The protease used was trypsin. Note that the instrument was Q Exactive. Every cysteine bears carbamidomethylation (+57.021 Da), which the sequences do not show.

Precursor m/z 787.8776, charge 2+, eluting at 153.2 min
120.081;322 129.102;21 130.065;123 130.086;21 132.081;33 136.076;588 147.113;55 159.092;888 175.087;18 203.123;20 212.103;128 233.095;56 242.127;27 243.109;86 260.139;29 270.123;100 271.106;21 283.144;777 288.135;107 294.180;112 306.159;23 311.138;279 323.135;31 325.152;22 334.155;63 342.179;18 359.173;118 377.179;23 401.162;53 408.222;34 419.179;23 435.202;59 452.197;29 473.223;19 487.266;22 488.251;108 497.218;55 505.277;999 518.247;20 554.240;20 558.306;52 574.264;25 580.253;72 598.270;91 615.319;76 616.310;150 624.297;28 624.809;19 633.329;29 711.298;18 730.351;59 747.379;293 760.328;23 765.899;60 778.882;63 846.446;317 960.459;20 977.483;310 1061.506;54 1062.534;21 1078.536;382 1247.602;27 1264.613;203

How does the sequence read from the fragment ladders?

The precursor ion at m/z 787.8776 carries charge 2+, so its neutral mass is 1573.741 Da.

y ladder (C-terminus first), start = water + proton (19.018):
y1 147.113: +128.095 = K
y2 294.180: +147.067 = F
y3 408.222: +114.042 = N
y4 505.277: +97.055 = P
y5 633.329: +128.052 = Q
y6 747.379: +114.050 = N
y7 846.446: +99.067 = V
y8 977.483: +131.037 = M
y9 1078.536: +101.053 = T
y10 1264.613: +186.077 = W
MH+ - last y ion: 310.13 = possibly F + Y (order not shown)

Reading from the N-terminal end, the b series starts at a proton (1.007):
b2 311.138: +310.131 = possibly F + Y (order not shown)
b3 497.218: +186.080 = W
b4 598.270: +101.052 = T

The steps fix <gap 310.131>WTMVNQPNFK, where a mass stands for residues that they leave open.

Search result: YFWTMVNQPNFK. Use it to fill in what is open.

Gap 310.131 -> YF (310.132)
Calculated mass 1573.739 Da; observed 1573.741 Da.

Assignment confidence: very high, 99%
Marked peaks: y4 at 505.277, imm. W at 159.092, a2 at 283.144, imm. Y at 136.076, y9 at 1078.536, imm. F at 120.081, y7 at 846.446, y8 at 977.483, y6 at 747.379, b2 at 311.138, y10 at 1264.613, y5-NH3 at 616.310, int PN at 212.103, int PNF at 359.173, y2 at 294.180, y4-NH3 at 488.251, int WT at 288.135, int WT-H2O at 270.123, b4 at 598.270, int NQ at 243.109, b4-H2O at 580.253, int FW at 334.155, int FWT at 435.202, y6-NH3 at 730.351, int TM at 233.095, y1 at 147.113, b3 at 497.218, y9-NH3 at 1061.506, y3 at 408.222, int WT-CO at 260.139, y5 at 633.329, y10-NH3^2 at 624.297, y10-NH3 at 1247.602, int FW-CO at 306.159, y4-H2O at 487.266, y1-H2O at 129.102, y1-NH3 at 130.086, y8-NH3 at 960.459, int VNQ at 342.179, b5-H2O at 711.298